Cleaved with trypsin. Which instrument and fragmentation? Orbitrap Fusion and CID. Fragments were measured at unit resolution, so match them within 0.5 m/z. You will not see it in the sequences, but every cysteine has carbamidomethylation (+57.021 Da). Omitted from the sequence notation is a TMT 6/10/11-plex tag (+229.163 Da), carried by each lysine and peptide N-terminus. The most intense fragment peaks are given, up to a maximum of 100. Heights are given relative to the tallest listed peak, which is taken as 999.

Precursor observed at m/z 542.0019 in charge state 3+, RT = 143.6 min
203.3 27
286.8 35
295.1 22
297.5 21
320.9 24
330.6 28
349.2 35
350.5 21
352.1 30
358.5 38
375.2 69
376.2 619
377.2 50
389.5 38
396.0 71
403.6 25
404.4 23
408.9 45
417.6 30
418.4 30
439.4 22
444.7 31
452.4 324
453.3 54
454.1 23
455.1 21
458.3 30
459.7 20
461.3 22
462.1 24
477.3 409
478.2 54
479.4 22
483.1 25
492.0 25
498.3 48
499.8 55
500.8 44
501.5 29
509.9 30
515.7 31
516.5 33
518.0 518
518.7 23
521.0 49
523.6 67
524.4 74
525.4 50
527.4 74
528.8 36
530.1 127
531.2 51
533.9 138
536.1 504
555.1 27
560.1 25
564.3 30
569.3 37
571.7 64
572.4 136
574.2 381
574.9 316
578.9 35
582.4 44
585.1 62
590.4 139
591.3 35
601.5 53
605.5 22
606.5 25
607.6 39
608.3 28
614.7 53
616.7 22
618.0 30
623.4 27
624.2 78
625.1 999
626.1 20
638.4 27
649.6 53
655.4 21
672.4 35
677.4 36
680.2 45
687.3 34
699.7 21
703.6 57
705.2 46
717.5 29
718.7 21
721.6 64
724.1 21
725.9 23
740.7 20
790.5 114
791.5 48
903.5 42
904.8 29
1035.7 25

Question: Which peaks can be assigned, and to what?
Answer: 376.2 [y_1], 377.2 [y_1 isotope], 452.4 [b_6++], 477.3 [y_2], 478.2 [y_2 isotope], 518.0 [b_7++], 536.1 [parent-H2O+++], 572.4 [y_3-H2O], 574.2 [b_8++], 590.4 [y_3], 625.1 [b_9++], 677.4 [b_4], 790.5 [b_5], 791.5 [b_5 isotope], 903.5 [b_6]

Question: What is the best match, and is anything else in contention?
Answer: NVYAIIMLTK
Reliability: 0.99
Other contenders: none

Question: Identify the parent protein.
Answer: Receptor-type tyrosine-protein phosphatase eta (PTPRJ, Q12913), residues 1131 to 1140.